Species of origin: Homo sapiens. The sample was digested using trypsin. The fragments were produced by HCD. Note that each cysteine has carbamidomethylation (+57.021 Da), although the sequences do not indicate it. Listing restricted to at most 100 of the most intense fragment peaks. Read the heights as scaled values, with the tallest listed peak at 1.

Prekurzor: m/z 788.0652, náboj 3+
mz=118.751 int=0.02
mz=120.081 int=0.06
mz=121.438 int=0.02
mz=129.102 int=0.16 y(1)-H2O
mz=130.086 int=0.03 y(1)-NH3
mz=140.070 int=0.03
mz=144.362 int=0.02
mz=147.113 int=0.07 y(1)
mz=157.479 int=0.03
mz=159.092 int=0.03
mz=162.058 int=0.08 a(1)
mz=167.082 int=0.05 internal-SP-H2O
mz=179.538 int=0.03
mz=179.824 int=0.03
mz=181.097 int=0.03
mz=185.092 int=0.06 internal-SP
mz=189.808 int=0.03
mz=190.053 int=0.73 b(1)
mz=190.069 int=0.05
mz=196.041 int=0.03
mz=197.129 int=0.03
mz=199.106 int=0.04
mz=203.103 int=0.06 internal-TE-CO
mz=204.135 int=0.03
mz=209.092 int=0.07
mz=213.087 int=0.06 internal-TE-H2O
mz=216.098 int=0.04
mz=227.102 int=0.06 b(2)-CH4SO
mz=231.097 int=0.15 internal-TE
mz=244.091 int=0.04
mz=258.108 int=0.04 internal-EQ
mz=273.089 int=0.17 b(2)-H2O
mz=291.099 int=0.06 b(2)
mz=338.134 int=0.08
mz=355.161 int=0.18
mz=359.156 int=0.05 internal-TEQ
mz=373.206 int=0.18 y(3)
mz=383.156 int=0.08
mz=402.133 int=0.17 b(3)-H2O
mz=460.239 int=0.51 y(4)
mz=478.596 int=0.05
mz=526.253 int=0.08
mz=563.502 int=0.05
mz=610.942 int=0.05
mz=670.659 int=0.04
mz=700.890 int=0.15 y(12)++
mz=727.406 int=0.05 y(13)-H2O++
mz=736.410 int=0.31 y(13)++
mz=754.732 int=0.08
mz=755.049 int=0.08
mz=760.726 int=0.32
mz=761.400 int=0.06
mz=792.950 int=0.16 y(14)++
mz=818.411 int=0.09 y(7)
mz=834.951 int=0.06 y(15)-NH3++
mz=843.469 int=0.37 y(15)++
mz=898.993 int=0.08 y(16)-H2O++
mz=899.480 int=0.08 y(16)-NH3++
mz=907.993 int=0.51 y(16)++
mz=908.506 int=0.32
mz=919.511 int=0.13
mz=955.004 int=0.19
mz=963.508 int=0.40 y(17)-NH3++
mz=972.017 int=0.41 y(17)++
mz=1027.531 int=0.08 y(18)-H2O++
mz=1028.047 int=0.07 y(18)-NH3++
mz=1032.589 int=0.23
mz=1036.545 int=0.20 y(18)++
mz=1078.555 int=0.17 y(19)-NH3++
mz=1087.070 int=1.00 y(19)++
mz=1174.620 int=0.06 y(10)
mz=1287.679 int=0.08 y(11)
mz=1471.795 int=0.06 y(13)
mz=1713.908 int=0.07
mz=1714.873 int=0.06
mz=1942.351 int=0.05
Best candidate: (ac)-M(ox)TEQETLALLEVKRSDSPEK
Confidence: confident, 99%
Modified residues: acetylation on the N-terminus and oxidation on M1
Chemical formula: C99H168N26O38S
Theoretical neutral mass: 2361.1734 Da
Precursor mass error: +0.2 ppm
Source protein: Transmembrane protein 79 (TMEM79, Q9BSE2)
Taxon: Homo sapiens
Stretches of unproven order: E11-K13, R14-D16, P18-E19